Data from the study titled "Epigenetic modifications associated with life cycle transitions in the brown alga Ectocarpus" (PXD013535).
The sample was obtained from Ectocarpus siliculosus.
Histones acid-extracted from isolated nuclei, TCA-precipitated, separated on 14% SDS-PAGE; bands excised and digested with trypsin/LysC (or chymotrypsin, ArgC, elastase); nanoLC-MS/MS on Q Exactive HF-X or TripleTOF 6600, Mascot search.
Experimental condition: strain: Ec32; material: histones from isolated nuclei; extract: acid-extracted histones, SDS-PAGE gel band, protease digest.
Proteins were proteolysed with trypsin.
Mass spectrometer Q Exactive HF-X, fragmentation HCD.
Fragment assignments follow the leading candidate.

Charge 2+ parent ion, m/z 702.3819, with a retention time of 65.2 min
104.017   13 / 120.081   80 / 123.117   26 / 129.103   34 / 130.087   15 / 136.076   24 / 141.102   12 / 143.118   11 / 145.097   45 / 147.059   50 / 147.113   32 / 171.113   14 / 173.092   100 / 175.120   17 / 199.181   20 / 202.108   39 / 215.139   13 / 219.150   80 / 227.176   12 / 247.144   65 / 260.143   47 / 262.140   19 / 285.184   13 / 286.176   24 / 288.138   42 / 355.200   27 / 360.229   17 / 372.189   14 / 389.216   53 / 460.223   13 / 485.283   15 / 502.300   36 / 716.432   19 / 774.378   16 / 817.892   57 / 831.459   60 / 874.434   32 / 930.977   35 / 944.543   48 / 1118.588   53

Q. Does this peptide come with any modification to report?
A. Yes. On the peptide: propionamide on C4.

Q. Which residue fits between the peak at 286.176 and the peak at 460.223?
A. Peak-to-peak difference 174.047; matches cysteine (C) with propionamide, residue mass 174.046.

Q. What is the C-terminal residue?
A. K = lysine.

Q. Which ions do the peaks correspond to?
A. {"147.113": "y1 +K", "389.216": "y3 +NQ", "502.300": "y4 +I", "716.432": "y6 +TI", "831.459": "y7 +D", "944.543": "y8 +I", "1118.588": "y9 +C(+71.04)", "173.092": "b2 +TA", "286.176": "b3 +I", "460.223": "b4 +C(+71.04)", "129.103": "y1-H2O", "130.087": "y1-NH3", "372.189": "y3-NH3", "145.097": "a2"}

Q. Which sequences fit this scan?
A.
1. TAIC(+71.04)IDTIINQK [90%]